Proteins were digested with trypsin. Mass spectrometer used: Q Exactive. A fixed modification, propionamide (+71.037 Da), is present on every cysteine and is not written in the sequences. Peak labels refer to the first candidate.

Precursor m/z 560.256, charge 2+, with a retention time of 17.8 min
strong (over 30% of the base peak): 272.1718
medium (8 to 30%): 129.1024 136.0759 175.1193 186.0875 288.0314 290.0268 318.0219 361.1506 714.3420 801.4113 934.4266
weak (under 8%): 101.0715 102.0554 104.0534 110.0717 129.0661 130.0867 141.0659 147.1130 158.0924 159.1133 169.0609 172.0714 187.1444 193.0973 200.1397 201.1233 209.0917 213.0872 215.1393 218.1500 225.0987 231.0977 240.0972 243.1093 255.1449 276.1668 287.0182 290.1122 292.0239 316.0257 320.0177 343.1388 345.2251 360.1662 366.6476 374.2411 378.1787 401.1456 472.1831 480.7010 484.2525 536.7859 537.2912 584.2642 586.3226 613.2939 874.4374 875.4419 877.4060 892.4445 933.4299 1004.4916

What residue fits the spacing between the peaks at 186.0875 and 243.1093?
A difference of 57.0218 is observed; it matches glycine (G), residue mass 57.0215.

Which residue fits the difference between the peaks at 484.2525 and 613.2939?
The residue matching the gap of 129.0414 is glutamate (E), residue mass 129.0426.

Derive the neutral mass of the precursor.
1118.497 Da; that is (m/z − 1.00728) times 2.

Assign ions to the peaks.
| m/z | ion |
|---|---|
| 175.1193 | y1 +R |
| 272.1718 | y2 +P |
| 484.2525 | y4 +PD |
| 613.2939 | y5 +E |
| 714.3420 | y6 +T |
| 877.4060 | y7 +Y |
| 934.4266 | y8 +G |
| 186.0875 | b2 +AN |
| 243.1093 | b3 +G |
| 255.1449 | y2-NH3 |
| 169.0609 | b2-NH3 |
| 225.0987 | b3-H2O |
| 158.0924 | a2 |
| 172.0714 | int(NG) |
| 213.0872 | int(PD) |
| 231.0977 | int(TE) |
| 102.0554 | immonium E |
| 136.0759 | immonium Y |

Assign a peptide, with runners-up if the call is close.
ANGYTEPDPR
Confidence in the match: confident, 99%
Other candidates: none found

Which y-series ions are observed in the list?
y1, y2, y4, y5, y6, y7 and y8.

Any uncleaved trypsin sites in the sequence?
No site was missed.

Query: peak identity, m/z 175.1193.
m/z 175.1193 is y1: the last residue (R), charge 1+.

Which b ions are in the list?
b2 and b3.